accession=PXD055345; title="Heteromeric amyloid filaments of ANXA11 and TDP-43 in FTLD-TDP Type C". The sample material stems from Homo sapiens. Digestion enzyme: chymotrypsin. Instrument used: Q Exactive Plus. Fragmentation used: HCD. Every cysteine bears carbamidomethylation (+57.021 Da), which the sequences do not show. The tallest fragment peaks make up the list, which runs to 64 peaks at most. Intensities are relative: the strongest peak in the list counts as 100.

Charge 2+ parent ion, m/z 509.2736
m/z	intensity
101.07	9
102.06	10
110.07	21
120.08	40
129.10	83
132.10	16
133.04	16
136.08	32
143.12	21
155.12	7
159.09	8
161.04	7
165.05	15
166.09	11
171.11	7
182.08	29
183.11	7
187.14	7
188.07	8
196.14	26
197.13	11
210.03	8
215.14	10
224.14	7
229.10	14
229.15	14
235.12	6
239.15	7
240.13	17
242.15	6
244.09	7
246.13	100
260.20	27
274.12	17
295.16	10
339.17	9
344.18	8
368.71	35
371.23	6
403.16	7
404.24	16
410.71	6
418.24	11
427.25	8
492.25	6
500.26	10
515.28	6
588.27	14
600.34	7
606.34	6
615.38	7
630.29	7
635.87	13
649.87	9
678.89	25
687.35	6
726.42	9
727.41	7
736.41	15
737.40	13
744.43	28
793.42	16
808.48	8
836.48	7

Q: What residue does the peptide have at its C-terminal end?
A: Leucine or isoleucine, written L/I.

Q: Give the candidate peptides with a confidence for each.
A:
  CIENLQKL 0.99

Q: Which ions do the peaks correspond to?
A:
immonium Q: 101.07
immonium E: 102.06
y1: 132.10
a1: 133.04
a2: 246.13
y2: 260.20
b2: 274.12
y3-NH3: 371.23
b3: 403.16
parent-H2O²⁺: 500.26
y5: 615.38
b5: 630.29
y6-H2O: 726.42
y6: 744.43

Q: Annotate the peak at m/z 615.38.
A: The peak at m/z 615.38 belongs to y5, i.e. the last 5 residues (NLQKL), charge 1+.